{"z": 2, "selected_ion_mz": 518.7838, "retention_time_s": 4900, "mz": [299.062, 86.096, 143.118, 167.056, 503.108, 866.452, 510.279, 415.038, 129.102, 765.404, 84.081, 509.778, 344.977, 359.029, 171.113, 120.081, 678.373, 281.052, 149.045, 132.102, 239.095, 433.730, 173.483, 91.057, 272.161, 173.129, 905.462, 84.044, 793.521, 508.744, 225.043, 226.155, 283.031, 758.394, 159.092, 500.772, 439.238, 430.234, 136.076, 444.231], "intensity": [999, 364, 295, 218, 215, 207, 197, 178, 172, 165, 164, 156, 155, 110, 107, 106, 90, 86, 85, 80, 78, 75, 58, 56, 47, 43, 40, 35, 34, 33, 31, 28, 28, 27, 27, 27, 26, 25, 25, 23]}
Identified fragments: 86.096 immonium L/I, 120.081 immonium F, 132.102 y1, 143.118 a2, 159.092 immonium W, 171.113 b2, 272.161 b3, 433.730 y7++, 444.231 b8-H2O++, 509.778 precursor-H2O++, 510.279 precursor-H2O++ iso1, 678.373 y5, 758.394 b7, 765.404 y6, 866.452 y7, 905.462 b8
Top hit: GLTSGRWFL (0.99)
Molecular formula: C49H73N13O12
Calculated monoisotopic mass: 1035.5502 Da
Matched intensity: 41%
Cleavages seen: 5 of 8
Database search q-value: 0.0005
Protein: Rho guanine nucleotide exchange factor 39 (ARHGEF39, Q8N4T4)
Location: 221-229
Neutral mass: 1035.553 Da

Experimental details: This sample is of Homo sapiens origin. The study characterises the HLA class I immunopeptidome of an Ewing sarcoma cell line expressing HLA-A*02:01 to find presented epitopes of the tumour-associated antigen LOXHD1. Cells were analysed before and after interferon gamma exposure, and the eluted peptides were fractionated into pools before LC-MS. Sample details: run type: fraction series; strain: SK-N-MC expressing HLA-A*02:01; material: cells; health: Ewing sarcoma; treatment: interferon gamma; dose: 100 IU/mL; time: 24 h; extract: HLA class I peptides (bb7.2 immunoprecipitation); fraction: 4. Which protease was used? None; the peptides were measured undigested. Fragmentation was carried out by HCD, with Orbitrap Fusion as the instrument.